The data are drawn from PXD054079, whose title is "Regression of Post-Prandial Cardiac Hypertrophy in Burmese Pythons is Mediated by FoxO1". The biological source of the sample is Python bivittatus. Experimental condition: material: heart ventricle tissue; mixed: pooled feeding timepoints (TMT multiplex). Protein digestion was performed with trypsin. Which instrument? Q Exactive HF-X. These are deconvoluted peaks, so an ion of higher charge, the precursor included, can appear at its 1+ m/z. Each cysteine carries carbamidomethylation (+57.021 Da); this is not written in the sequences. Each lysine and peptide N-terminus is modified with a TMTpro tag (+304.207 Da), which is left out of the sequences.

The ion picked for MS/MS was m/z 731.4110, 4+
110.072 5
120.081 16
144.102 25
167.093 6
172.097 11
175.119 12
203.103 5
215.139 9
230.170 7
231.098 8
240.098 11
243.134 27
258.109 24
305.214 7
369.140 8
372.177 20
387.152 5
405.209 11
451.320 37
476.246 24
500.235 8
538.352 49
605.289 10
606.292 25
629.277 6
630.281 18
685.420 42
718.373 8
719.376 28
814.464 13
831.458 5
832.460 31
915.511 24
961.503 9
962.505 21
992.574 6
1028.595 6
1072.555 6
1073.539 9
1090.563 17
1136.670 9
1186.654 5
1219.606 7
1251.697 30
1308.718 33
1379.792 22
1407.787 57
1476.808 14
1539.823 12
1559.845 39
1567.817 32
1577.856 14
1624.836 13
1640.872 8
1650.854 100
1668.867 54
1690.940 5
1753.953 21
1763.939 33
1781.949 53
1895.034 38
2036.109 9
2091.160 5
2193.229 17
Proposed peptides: {"HDFKDGVCTLLITEFSK": "99%"}
Formula: C114[13C]21H215N25[15N]6O37S
Precursor mass error: +0.2 ppm
Bonds covered: 13 of 16
Ions assigned: {"imm H": 110.072, "imm F": 120.081, "internal-TE-28": 203.103, "internal-TL": 215.139, "internal-TE": 231.098, "whole tag": 305.214, "y1": 451.320, "y2": 538.352, "y3": 685.420, "y4": 814.464, "y5": 915.511, "y6": 1028.595, "b4": 1136.670, "b5": 1251.697, "b6": 1308.718, "a7": 1379.792, "b7": 1407.787, "a8": 1539.823, "b8": 1567.817, "a9": 1640.872, "b9-18": 1650.854, "b9": 1668.867, "a10": 1753.953, "b10-18": 1763.939, "b10": 1781.949, "b11": 1895.034, "b13-18": 2091.160}